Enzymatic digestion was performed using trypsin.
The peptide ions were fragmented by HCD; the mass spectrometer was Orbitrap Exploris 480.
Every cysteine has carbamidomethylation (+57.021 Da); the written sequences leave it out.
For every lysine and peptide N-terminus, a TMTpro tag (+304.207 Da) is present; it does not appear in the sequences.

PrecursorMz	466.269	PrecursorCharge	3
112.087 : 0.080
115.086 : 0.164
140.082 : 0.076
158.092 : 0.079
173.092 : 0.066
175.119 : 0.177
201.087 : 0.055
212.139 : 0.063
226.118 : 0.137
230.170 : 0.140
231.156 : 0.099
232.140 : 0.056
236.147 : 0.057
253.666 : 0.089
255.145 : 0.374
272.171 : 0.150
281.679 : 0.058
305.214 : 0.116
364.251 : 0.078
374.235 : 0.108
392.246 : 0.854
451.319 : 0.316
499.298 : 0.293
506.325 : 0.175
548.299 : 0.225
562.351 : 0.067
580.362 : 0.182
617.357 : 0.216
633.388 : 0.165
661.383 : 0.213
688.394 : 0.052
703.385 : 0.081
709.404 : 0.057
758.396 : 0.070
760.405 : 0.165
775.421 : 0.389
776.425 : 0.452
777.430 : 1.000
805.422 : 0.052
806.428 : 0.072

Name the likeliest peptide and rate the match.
{"SPQAEEK": "99%"}

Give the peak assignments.
451.319 = y1, 580.362 = y2, 709.404 = y3, 392.246 = b1, 617.357 = b3, 688.394 = b4, 562.351 = y2-18, 281.679 = y2-18^2, 364.251 = a1, 305.214 = tag ion

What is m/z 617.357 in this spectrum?
At m/z 617.357 the ion is b3, which denotes the first 3 residues (SPQ), charge 1+.